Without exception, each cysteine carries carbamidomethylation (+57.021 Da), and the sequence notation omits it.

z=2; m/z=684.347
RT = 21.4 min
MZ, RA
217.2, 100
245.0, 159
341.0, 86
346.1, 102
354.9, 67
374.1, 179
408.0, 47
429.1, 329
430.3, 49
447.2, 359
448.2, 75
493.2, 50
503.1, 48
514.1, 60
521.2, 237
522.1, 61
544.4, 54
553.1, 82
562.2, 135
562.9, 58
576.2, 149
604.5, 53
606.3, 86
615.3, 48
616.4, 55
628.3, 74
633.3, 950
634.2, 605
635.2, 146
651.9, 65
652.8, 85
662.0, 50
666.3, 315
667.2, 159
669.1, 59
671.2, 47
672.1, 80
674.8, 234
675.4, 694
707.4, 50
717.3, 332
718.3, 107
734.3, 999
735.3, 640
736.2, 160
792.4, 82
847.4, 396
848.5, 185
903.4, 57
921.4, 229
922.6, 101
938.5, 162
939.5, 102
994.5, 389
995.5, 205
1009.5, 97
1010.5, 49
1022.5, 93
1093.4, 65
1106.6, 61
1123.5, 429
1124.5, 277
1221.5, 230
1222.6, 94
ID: LMEFLTGETAQK
Reliability: 0.99
Modified residues: none; Theoretical neutral mass: 1366.6803 Da; Bonds covered: 11 of 11; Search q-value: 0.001; Precursor neutral mass: 1366.679 Da
Peak labels: 447.2 y4; 576.2 y5; 633.3 y6; 734.3 y7; 847.4 y8; 994.5 y9; 1123.5 y10; 562.2 y10^2+; 628.3 y11^2+; 245.0 b2; 374.1 b3; 521.2 b4; 792.4 b7; 921.4 b8; 1022.5 b9; 1093.4 b10; 1221.5 b11; 615.3 y6-H2O; 1106.6 y10-NH3; 503.1 b4-H2O; 717.3 b6-H2O; 903.4 b8-H2O; 217.2 a2; 493.2 a4; 606.3 a5; 707.4 a6; 346.1 y3 or a3; 675.4 parent-H2O^2+; 448.2 y4 isotope; 522.1 b4 isotope; 718.3 b6-H2O isotope; 848.5 y8 isotope; 922.6 b8 isotope; 995.5 y9 isotope; 1124.5 y10 isotope; 1222.6 b11 isotope

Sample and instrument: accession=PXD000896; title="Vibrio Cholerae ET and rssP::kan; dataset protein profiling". The sample is from Vibrio cholerae. Digestion enzyme: trypsin. The instrument in this experiment was LTQ Orbitrap Velos. Low-resolution MS/MS; allow 0.5 m/z on fragment masses.